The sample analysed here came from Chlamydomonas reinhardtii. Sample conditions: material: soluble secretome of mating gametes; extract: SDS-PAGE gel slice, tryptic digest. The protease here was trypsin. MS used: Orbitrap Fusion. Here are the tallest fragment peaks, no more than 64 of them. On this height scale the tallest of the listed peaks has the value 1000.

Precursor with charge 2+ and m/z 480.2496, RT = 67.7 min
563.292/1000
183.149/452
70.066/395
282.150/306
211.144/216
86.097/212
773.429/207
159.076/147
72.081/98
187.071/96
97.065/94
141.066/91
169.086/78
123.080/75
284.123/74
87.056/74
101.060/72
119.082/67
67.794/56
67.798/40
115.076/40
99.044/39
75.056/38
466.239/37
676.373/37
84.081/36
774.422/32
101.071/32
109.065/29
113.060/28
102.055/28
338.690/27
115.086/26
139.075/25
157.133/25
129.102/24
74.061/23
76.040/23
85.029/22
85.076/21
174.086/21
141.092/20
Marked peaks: [(466.239, "y_4"), (563.292, "y_5 +P"), (282.150, "y_5^2"), (676.373, "y_6 +L"), (338.690, "y_6^2"), (773.429, "y_7 +P"), (187.071, "b_2 +GE"), (284.123, "b_3 +P"), (159.076, "a_2"), (183.149, "internal-PL-CO"), (211.144, "internal-PL"), (70.066, "P immonium"), (86.097, "L/I immonium"), (102.055, "E immonium")]
Rank 1: GEPLPFSGR (probable, 95%)
PTMs: none; Monoisotopic mass: 958.4872 Da; Intensity explained: 72%; Cleavages seen: 4 of 8; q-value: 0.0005; Neutral mass: 958.485 Da; Order not shown by the fragments: G1-E2, F6-R9